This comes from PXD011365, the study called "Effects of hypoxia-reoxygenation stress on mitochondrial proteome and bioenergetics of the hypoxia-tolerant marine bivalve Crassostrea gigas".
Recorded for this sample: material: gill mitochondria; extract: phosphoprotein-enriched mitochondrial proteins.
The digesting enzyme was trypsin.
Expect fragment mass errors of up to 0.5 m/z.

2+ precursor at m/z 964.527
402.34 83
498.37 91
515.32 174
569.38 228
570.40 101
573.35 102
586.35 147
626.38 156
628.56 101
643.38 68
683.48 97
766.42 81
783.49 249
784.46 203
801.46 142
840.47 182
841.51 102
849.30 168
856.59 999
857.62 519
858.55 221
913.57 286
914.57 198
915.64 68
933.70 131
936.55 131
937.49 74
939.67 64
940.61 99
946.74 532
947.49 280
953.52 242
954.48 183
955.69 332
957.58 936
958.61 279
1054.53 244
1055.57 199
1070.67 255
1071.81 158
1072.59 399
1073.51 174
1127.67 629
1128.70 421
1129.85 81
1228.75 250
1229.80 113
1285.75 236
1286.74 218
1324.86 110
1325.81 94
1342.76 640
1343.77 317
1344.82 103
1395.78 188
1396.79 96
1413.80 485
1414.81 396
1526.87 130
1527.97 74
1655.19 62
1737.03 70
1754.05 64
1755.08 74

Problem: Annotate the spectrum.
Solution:
- 628.56: y5
- 856.59: y7
- 957.58: y8
- 1070.67: y9
- 1127.67: y10
- 1228.75: y11
- 1285.75: y12
- 1342.76: y13
- 1413.80: y14
- 1526.87: y15
- 402.34: b4
- 586.35: b6
- 643.38: b7
- 801.46: b9
- 1072.59: b12
- 1754.05: b18
- 939.67: y8-H2O
- 940.61: y8-NH3
- 1324.86: y13-H2O
- 569.38: b6-NH3
- 626.38: b7-NH3
- 683.48: b8-NH3
- 783.49: b9-H2O
- 840.47: b10-H2O
- 953.52: b11-H2O
- 1054.53: b12-H2O
- 1737.03: b18-NH3
- 498.37: y4-NH3 or b5-NH3
- 515.32: b5 or y4
- 1395.78: b15-H2O or y14-H2O
- 955.69: precursor-H2O 2+
- 570.40: b6-NH3 M+1
- 841.51: b10-H2O M+1
- 857.62: y7 M+1
- 958.61: y8 M+1
- 1071.81: y9 M+1
- 1073.51: b12 M+1
- 1128.70: y10 M+1
- 1229.80: y11 M+1
- 1286.74: y12 M+1
- 1325.81: y13-H2O M+1
- 1343.77: y13 M+1
- 1414.81: y14 M+1
- 1527.97: y15 M+1
- 1755.08: b18 M+1

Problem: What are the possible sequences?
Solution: NVGMIAGGTGITPMLQLVR, 0.99